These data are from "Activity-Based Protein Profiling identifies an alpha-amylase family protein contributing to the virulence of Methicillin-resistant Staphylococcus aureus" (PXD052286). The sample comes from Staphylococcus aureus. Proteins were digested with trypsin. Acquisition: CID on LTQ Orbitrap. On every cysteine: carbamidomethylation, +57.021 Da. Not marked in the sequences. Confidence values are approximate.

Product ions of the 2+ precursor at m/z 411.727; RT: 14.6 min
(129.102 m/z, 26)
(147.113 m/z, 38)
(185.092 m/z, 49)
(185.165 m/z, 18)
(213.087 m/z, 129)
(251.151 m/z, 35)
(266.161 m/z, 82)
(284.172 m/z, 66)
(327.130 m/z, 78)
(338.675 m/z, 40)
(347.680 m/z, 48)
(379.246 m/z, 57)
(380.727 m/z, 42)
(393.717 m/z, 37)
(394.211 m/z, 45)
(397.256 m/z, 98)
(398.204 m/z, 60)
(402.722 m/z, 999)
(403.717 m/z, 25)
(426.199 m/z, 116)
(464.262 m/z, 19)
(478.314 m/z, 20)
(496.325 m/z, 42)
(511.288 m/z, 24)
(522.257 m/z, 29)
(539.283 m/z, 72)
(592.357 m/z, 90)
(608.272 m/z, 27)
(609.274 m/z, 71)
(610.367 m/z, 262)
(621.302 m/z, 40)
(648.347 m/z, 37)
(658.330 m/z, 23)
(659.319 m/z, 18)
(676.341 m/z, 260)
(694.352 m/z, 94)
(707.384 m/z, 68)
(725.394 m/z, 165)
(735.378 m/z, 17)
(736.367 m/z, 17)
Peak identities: 147.11 is y1+ +K; 284.17 is y2+ +H; 397.26 is y3+ +I; 496.33 is y4+ +V; 610.37 is y5+ +N; 725.39 is y6+ +D; 213.09 is b2+ +PD; 327.13 is b3+ +N; 426.20 is b4+ +V; 539.28 is b5+ +I; 676.34 is b6+ +H; 338.68 is b6++; 129.10 is y1-H2O+; 266.16 is y2-H2O+; 379.25 is y3-H2O+; 478.31 is y4-H2O+; 707.38 is y6-H2O+; 522.26 is b5-NH3+; 658.33 is b6-H2O+; 659.32 is b6-NH3+; 185.09 is a2+; 398.20 is a4+; 511.29 is a5+; 648.35 is a6+; 402.72 is precursor-H2O++; 251.15 is int IH; 464.26 is int NVIH
Possible identities:
#1 PDNVIHK (prob. 99%)
Modified residues: none
Theoretical neutral mass: 821.4396 Da
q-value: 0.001
Protein: Pyruvate carboxylase (pycA, A0A0H3JRU9)
Position in protein: 625-631
Observed mass: 821.439 Da
Termini: one end was not made by the enzyme